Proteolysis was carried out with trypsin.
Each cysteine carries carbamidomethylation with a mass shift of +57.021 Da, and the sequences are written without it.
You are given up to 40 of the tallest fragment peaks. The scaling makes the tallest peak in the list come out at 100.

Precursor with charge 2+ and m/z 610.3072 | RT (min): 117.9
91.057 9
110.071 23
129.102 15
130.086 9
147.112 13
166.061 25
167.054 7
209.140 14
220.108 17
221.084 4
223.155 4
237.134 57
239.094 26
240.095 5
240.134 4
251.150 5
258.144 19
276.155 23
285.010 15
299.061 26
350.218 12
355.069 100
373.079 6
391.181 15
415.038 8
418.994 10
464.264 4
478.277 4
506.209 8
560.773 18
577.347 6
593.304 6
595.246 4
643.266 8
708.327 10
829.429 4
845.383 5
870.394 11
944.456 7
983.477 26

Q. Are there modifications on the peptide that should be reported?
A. Negative.

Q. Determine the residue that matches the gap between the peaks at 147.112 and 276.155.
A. Between the peaks lies a gap of 129.043, matching glutamate (E), for which the residue mass is 129.043.

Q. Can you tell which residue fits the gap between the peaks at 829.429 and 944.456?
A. Gap of 115.027 observed, consistent with residue mass 115.027 for aspartate (D).

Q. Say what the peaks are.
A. 147.112 y_1 | 276.155 y_2 | 391.181 y_3 | 506.209 y_4 | 643.266 y_5 | 870.394 y_7 | 983.477 y_8 | 560.773 y_9++ | 237.134 b_2 | 350.218 b_3 | 464.264 b_4 | 577.347 b_5 | 829.429 b_7 | 944.456 b_8 | 129.102 y_1-H2O | 130.086 y_1-NH3 | 258.144 y_2-H2O | 209.140 a_2 | 223.155 int. HL-CO | 251.150 int. HL | 478.277 int. HLNL | 110.071 imm. H

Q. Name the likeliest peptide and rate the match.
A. VHLNLHDDEK
How sure: 0.99
Lower-ranked matches: n/a

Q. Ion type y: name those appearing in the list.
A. y1, y2, y3, y4, y5, y7, y8 and y9.

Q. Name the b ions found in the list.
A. b2, b3, b4, b5, b7 and b8.

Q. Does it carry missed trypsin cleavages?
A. No, none.

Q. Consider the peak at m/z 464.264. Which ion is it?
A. m/z 464.264, ion b_4, the first 4 residues (VHLN), charge 1+.